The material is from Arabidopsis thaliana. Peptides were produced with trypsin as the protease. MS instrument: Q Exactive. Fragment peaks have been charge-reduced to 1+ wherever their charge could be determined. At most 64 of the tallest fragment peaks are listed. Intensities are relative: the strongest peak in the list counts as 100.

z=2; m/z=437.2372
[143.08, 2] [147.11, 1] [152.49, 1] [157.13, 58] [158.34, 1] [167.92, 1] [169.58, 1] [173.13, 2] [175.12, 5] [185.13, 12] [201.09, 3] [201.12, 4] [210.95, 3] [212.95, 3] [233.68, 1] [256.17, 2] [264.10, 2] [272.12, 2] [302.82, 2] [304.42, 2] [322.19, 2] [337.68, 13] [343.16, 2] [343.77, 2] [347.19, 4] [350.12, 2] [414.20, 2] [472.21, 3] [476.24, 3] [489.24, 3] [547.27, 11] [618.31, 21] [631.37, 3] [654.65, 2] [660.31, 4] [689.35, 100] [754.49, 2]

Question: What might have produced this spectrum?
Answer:
#1 AIAAAEAEK | near certain, 99%

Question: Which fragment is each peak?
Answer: y1 147.11, y3 347.19, y4 476.24, y5 547.27, y6 618.31, y7 689.35, b2 185.13, b3 256.17, a2 157.13, int(AA) 143.08, int(AE) 201.09, int(AAE) 272.12, int(AAAE) 343.16

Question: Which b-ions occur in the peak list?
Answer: b2 and b3.

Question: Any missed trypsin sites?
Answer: Zero missed sites.

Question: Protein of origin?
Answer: Alanine aminotransferase 1, mitochondrial (ALAAT1, F4I7I0), residues 470 to 478; it is shared, with other genes numbering 6.

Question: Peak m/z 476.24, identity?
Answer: At m/z 476.24: y4, corresponding to the last 4 residues (EAEK), charge 1+.